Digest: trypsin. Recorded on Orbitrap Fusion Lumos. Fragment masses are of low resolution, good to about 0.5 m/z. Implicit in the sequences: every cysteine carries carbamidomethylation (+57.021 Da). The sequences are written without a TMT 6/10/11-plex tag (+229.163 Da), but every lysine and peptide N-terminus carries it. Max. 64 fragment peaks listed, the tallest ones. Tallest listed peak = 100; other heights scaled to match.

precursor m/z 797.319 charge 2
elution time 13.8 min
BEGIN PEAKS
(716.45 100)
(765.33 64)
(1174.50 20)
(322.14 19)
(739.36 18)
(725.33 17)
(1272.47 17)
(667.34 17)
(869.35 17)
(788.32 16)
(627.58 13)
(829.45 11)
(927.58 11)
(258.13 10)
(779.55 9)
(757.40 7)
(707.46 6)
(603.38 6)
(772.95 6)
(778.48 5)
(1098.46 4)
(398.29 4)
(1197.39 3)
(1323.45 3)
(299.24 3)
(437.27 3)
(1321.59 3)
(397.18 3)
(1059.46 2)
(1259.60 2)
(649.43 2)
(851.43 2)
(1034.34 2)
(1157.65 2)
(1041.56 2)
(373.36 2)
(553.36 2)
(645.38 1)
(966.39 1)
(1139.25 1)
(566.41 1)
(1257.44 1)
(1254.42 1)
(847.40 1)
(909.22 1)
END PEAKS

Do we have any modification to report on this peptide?
Yes, it has phosphorylation on S1 and oxidation on M11.

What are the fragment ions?
mz,ion
322.14,y2
437.27,y3
667.34,y5
869.35,y7
1098.46,y10
1197.39,y11
397.18,b1
725.33,b5
1272.47,b10
765.33,y6-NH3
966.39,y8-H2O
398.29,b2-H3PO4
707.46,b5-H2O
829.45,b7-H3PO4
1059.46,b9-H3PO4
1174.50,b10-H3PO4
1321.59,b11-H3PO4
788.32,prec-H2O^2

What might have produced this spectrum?
S[+79.9663]VGGDSDTEDM[+15.9949]R 99%